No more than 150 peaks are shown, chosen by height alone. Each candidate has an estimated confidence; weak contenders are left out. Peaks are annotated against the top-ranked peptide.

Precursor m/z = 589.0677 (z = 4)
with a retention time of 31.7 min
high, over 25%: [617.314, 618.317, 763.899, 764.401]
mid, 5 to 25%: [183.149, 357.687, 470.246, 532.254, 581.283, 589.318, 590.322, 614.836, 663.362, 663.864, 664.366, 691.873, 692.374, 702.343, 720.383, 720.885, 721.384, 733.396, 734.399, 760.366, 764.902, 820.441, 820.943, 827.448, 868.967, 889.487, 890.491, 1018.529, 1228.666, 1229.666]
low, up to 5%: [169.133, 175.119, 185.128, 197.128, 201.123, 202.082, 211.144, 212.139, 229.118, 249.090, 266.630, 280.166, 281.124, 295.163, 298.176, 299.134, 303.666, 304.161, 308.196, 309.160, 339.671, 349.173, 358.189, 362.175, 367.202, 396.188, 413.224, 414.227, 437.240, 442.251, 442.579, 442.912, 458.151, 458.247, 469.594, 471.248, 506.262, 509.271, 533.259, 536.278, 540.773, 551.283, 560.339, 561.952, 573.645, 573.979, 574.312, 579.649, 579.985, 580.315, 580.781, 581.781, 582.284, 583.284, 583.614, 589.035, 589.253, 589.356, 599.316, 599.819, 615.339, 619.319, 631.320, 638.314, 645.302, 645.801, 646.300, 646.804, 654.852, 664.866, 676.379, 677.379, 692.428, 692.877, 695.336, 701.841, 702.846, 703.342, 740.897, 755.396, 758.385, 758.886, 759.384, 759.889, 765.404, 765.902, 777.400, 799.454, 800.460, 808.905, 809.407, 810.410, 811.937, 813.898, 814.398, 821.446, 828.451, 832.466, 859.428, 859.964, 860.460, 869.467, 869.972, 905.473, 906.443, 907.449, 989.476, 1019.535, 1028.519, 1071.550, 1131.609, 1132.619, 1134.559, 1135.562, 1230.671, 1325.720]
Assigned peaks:
y5: 676.379
y6: 733.396
y6(2+): 367.202
y7: 832.466
y8: 889.487
y9: 1018.529
y10: 1131.609
y11: 1228.666
y11(2+): 614.836
y12: 1325.720
y12(2+): 663.362
y12(3+): 442.579
y13(2+): 691.873
y14(2+): 720.383
y15(2+): 763.899
y16(2+): 820.441
y17(2+): 868.967
y17(3+): 579.649
b4: 413.224
b5: 470.246
b6: 617.314
b6(2+): 309.160
b7(2+): 357.687
b8: 827.448
b11: 1028.519
y12-17(2+): 654.852
y17-18(2+): 859.964
b7-17(2+): 349.173
a5: 442.251
a6: 589.318
a8: 799.454
int PL-28: 183.149
int LS: 201.123
int SGG: 202.082
int PL: 211.144
int PLS-18: 280.166
int PLS: 298.176
int SGGP: 299.134
int PPL: 308.196
int PPLE: 437.240
int GPFR: 458.247
int PLSGGP: 509.271
b7(2+) M+1: 358.189
b4 M+1: 414.227
y12(3+) M+1: 442.912
b5 M+1: 471.248
y17(3+) M+1: 579.985
y17(3+) M+2: 580.315
a6 M+1: 590.322
y11(2+) M+1: 615.339
b6 M+1: 618.317
b6 M+2: 619.319
y12(2+) M+1: 663.864
y12(2+) M+2: 664.366
y12(2+) M+3: 664.866
y5 M+1: 677.379
y13(2+) M+1: 692.374
y13(2+) M+2: 692.877
y14(2+) M+1: 720.885
y14(2+) M+2: 721.384
y6 M+1: 734.399
y15(2+) M+1: 764.401
y15(2+) M+2: 764.902
y15(2+) M+3: 765.404
a8 M+1: 800.460
y16(2+) M+1: 820.943
y16(2+) M+2: 821.446
b8 M+1: 828.451
y17-18(2+) M+1: 860.460
y17(2+) M+1: 869.467
y17(2+) M+2: 869.972
y8 M+1: 890.491
y9 M+1: 1019.535
y10 M+1: 1132.619
y11 M+1: 1229.666
y11 M+2: 1230.671
Possible peptides:
  RAQGGFPLSGGPPLEGVGPFREK (high, 99%)
Mods: none
Mass error: +3.3 ppm
Bond coverage: 15 of 22
Order not fixed by the main ion series: R1-G4, P19-K23

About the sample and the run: Organism: Homo sapiens. The sample: strain: HEK293T; material: cells. Cleaved with trypsin. Fragmentation | HCD.